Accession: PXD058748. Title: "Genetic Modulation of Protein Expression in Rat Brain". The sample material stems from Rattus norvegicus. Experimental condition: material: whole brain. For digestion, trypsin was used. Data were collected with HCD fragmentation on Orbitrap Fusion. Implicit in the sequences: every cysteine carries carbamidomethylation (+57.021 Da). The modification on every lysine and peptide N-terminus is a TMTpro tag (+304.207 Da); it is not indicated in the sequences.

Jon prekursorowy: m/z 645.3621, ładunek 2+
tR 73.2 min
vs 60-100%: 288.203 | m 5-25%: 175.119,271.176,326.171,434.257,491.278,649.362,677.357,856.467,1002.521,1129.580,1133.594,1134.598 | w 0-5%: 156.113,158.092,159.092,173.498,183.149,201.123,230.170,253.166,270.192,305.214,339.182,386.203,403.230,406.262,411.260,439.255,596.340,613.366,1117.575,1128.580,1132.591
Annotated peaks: [(175.119, "y1"), (288.203, "y2"), (403.230, "y3"), (613.366, "y5"), (856.467, "y7"), (434.257, "b1"), (491.278, "b2"), (677.357, "b3"), (1002.521, "b6"), (158.092, "y1-NH3"), (270.192, "y2-H2O"), (271.176, "y2-NH3"), (386.203, "y3-NH3"), (596.340, "y5-NH3"), (406.262, "a1"), (649.362, "a3"), (326.171, "internal PLD"), (439.255, "internal PLDI"), (159.092, "immonium W"), (305.214, "intact tag")]
Suggested sequence: EGWPLDIR [99%]
Modified residues: only the fixed ones; Calculated mass: 1288.7100 Da; Share of listed intensity explained: 82%; Bond coverage: 6 of 7; Protein's organism: Rattus norvegicus